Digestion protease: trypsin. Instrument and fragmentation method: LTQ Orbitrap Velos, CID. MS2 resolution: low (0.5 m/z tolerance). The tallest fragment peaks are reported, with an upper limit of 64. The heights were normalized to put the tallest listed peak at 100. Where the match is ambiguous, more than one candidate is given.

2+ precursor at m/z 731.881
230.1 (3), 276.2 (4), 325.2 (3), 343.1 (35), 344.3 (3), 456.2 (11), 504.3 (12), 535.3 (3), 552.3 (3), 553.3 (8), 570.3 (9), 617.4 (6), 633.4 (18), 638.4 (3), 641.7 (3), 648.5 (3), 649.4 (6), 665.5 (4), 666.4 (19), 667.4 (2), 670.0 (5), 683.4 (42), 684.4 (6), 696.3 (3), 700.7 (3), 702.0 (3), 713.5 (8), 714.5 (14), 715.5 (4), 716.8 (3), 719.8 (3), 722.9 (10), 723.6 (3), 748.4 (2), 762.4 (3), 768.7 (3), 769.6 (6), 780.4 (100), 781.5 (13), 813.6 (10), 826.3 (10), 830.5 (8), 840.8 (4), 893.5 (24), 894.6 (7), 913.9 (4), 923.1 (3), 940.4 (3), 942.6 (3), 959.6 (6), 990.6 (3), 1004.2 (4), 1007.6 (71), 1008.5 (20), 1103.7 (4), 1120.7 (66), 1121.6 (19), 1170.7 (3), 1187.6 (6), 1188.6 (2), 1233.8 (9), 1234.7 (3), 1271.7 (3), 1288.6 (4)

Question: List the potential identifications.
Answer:
#1 NDILNIFEDLTR: 0.99

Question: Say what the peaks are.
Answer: [(780.4, "y6"), (1007.6, "y8"), (1120.7, "y9"), (683.4, "b6"), (343.1, "b3"), (893.5, "y7"), (1008.5, "y8 isotope"), (666.4, "b6-NH3"), (1121.6, "y9 isotope"), (633.4, "y5"), (781.5, "y6 isotope"), (504.3, "y4"), (456.2, "b4"), (722.9, "p-H2O^2"), (813.6, "b7-NH3"), (570.3, "b5"), (1233.8, "y10"), (553.3, "b5-NH3"), (830.5, "b7"), (894.6, "y7 isotope"), (1187.6, "b10"), (617.4, "y10^2"), (684.4, "b6 isotope"), (959.6, "b8"), (1288.6, "b11"), (665.5, "b6-H2O"), (276.2, "y2"), (1103.7, "y9-NH3"), (942.6, "b8-NH3"), (762.4, "y6-H2O"), (552.3, "b5-H2O"), (1234.7, "y10 isotope"), (990.6, "y8-NH3"), (1170.7, "b10-NH3"), (1271.7, "b11-NH3"), (230.1, "b2"), (325.2, "b3-H2O"), (1188.6, "b10 isotope"), (667.4, "b6-NH3 isotope")]

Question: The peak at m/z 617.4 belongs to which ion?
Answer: You are looking at y10^2 at m/z 617.4, which corresponds to the last 10 residues (ILNIFEDLTR), charge 2+.

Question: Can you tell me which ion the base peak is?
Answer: Peak m/z 780.4 -> y6: the last 6 residues (FEDLTR), charge 1+.

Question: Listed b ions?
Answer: b2, b3, b4, b5, b6, b7, b8, b10 and b11.